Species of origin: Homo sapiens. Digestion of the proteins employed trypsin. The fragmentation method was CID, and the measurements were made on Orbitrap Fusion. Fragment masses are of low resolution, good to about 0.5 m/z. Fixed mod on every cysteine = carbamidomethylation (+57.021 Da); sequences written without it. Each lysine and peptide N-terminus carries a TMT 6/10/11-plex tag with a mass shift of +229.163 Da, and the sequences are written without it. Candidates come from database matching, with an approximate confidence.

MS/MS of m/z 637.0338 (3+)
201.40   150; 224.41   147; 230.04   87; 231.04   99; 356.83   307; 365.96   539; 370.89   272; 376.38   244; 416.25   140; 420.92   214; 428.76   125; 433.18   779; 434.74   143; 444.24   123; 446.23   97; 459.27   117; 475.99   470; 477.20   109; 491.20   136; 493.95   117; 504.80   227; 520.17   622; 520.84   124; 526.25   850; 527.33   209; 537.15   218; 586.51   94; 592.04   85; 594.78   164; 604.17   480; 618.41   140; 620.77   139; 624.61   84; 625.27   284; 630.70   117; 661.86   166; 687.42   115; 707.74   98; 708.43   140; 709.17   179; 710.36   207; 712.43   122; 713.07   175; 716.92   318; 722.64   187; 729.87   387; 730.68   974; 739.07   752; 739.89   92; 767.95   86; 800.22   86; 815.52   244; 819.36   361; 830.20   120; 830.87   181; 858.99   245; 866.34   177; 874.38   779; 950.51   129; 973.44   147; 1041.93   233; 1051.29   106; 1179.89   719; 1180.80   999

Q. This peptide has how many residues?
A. Residue count: 13.

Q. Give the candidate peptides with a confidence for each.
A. VDVYIMTQPLSGK - confident

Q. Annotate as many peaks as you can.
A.
365.96: y5 2+
376.38: y1
416.25: a2 or y2-NH3
433.18: y2
444.24: b2
475.99: b6 2+
520.17: y3
526.25: b7 2+
730.68: y5
739.07: b11 2+
819.36: b5
950.51: b6
1179.89: b8

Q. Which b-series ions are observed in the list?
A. b2, b5, b6, b7, b8 and b11.

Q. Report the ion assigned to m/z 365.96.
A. The ion y5 2+ accounts for m/z 365.96: the last 5 residues (PLSGK), charge 2+.

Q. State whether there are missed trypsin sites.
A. The peptide contains none.

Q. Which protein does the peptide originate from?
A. Membrane-associated phosphatidylinositol transfer protein 1 (PITPNM1, O00562), residues 954 to 966.